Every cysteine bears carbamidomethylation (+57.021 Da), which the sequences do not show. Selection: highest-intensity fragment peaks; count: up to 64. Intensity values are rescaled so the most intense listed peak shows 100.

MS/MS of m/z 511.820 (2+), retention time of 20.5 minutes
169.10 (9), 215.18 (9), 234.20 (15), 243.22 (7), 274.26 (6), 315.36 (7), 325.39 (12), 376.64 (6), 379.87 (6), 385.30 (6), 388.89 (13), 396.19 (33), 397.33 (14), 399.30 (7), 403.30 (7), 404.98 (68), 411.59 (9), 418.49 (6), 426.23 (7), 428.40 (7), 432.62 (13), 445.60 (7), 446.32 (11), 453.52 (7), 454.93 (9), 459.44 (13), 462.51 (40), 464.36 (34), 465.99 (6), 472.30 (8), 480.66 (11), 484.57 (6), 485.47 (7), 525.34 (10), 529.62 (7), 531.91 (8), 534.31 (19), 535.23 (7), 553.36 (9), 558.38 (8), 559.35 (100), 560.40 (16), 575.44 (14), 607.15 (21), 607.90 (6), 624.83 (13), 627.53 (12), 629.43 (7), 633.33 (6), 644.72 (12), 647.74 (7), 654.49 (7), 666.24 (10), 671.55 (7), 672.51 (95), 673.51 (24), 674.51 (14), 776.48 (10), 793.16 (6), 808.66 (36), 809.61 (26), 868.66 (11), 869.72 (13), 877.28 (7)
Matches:
1) VDK[Label:13C(6)15N(2)]LYAGLK[Label:13C(6)15N(2)]	99%
Calculated mass: 1021.6143 Da
Matched intensity: 52%
Bond coverage: 7 of 8
Protein's organism: Mus musculus
Neutral mass: 1021.625 Da
Fragment assignments: 215.18 b2; 325.39 y3; 396.19 y4; 404.98 y7^2; 446.32 b4-H2O; 462.51 y8^2; 464.36 b4; 559.35 y5; 560.40 y5+i; 627.53 b5; 654.49 y6-H2O; 672.51 y6; 673.51 y6+i; 808.66 y7; 868.66 b8

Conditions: The sample comes from Mus musculus. FLAG immunoprecipitation, SDS elution, SDS-PAGE with 5-7 gel slices per lane, trypsin digestion; nano reverse-phase C18 LC, LTQ-Orbitrap Velos with CID; SILAC light versus heavy (Lys6 or Lys8/Arg10) label swap. Sample details: material: embryonic stem cells; silac mix: empty vector IP (light) vs Tet1 FLAG IP (heavy). The digest was prepared with trypsin. Acquisition details: instrument LTQ Orbitrap Velos, fragmentation CID. Fragment tolerance: 0.5 m/z.